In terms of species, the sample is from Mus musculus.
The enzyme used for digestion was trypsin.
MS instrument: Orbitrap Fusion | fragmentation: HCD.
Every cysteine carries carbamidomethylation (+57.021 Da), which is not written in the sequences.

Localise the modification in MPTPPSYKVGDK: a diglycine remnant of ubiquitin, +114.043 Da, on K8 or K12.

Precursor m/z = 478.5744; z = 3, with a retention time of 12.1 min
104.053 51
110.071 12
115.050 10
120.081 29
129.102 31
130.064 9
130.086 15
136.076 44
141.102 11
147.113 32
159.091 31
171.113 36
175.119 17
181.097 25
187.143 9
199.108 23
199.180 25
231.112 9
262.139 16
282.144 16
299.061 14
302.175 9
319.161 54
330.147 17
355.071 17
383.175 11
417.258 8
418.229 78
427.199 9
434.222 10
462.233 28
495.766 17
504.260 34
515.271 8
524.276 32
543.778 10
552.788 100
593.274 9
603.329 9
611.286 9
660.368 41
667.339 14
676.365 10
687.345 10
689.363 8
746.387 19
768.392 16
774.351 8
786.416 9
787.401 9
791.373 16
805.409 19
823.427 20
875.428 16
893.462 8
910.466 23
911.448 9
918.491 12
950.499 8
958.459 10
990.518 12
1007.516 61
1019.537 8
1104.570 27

The modification must be on K8, not on K12, to fit y1 at 147.113, y3 at 319.161 and y4 at 418.229. Result: site K8, MPTPPSYK(+114.04)VGDK.

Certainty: firm
Peak assignments:
147.113 y1
262.139 y2
319.161 y3
418.229 y4
660.368 y5
823.427 y6
910.466 y7
1007.516 y8
504.260 y8^2+
1104.570 y9
552.788 y9^2+
330.147 b3
427.199 b4
611.286 b6
774.351 b7
129.102 y1-H2O
130.086 y1-NH3
543.778 y9-H2O^2+
593.274 b6-H2O
171.113 int(PT-CO)
181.097 int(PT-H2O)
199.108 int(PT)
282.144 int(PPS)
687.345 int(PPSYK(+114.04))
689.363 int(PSYK(+114.04)V)
746.387 int(PSYK(+114.04)VG)
786.416 int(PPSYK(+114.04)V)
104.053 immonium M
136.076 immonium Y